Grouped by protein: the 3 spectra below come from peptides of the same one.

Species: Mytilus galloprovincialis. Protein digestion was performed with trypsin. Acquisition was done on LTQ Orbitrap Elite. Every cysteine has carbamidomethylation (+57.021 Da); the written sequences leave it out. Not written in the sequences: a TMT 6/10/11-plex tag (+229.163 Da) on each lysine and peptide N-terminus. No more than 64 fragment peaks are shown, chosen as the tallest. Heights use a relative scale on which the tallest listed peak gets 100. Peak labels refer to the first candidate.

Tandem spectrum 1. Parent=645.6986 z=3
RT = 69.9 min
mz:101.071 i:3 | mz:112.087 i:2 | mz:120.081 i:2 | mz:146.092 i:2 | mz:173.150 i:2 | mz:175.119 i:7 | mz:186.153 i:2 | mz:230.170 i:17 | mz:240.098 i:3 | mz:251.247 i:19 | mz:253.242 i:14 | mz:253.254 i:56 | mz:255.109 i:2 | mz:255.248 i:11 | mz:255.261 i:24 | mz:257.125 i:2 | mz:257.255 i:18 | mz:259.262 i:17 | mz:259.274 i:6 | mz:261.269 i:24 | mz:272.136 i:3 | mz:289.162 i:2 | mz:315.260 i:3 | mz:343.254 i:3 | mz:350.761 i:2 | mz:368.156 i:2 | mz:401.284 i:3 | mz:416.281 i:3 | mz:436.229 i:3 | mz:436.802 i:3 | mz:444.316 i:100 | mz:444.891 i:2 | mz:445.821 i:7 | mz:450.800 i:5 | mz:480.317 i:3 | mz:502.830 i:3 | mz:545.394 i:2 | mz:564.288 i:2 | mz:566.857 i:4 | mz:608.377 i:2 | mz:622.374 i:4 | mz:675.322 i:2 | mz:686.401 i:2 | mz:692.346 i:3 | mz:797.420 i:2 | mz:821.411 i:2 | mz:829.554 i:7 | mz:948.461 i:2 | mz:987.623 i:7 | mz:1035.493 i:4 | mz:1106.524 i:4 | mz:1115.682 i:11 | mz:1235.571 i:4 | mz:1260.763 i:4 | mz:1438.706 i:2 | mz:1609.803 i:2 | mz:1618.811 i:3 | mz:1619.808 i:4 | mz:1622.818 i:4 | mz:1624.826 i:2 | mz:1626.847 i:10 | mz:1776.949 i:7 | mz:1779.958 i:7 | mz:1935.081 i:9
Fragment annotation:
101.071 Q immonium
112.087 R-NH3 immonium
120.081 F immonium
175.119 y1
230.170 intact tag
272.136 y2-NH3
289.162 y2
315.260 a1
343.254 b1
350.761 b2++
436.229 y3
450.800 b4++
564.288 y4
622.374 b7++
675.322 y5-NH3
686.401 b8++
692.346 y5
829.554 b3
948.461 y7
987.623 b5
1035.493 y8
1106.524 y9
1115.682 b6
1235.571 y10
1935.081 prec
Shortlist: {"LKEASQQQQFNR": "99%"}

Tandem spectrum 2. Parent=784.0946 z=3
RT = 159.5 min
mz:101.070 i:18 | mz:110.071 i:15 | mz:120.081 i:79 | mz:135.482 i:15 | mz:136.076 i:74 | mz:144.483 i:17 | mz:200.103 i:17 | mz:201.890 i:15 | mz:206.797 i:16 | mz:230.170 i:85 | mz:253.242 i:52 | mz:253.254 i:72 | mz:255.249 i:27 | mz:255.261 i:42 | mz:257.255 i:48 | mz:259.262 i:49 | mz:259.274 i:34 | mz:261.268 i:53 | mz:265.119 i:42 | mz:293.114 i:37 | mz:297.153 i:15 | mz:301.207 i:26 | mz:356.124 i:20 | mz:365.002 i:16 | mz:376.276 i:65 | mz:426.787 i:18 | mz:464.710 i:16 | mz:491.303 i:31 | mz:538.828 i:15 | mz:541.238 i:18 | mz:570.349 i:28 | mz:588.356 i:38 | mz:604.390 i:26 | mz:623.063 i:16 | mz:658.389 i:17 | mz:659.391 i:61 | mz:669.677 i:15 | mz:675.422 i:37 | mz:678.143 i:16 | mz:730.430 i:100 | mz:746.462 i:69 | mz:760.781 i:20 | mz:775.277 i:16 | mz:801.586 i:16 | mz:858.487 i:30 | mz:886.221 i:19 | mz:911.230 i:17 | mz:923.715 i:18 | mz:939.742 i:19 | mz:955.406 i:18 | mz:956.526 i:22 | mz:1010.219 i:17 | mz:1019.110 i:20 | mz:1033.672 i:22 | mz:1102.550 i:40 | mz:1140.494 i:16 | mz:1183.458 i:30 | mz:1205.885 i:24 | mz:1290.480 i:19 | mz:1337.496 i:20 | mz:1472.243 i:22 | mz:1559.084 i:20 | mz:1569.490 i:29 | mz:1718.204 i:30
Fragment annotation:
101.070 Q immonium
120.081 F immonium
230.170 intact tag
301.207 b1
376.276 y1
491.303 y2
570.349 b4-H2O
588.356 b4
604.390 y3
659.391 b5
675.422 y4
730.430 b6
746.462 y5
858.487 b7
1102.550 b9
Shortlist: {"ASLSAAQEDFNQLAALDK": "99%"}

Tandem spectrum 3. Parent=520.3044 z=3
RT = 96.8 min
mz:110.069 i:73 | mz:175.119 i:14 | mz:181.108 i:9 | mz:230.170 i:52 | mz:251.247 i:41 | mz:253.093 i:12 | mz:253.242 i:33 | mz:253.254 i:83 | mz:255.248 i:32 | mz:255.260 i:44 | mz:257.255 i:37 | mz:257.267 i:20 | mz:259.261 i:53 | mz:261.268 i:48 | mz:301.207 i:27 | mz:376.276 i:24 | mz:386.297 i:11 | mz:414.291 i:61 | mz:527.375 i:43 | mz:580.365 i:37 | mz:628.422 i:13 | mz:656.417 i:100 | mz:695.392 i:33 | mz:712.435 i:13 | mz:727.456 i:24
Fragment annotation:
110.069 H immonium
230.170 intact tag
253.093 int. HD
301.207 b1
376.276 y1
386.297 a2
414.291 b2
527.375 b3
580.365 y3
628.422 a4
656.417 b4
695.392 y4
727.456 b5
Shortlist: {"ALIEAHDGFK": "99%"}

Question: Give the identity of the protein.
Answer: Spectrin alpha (MGAL_10B045158, A0A8B6D810).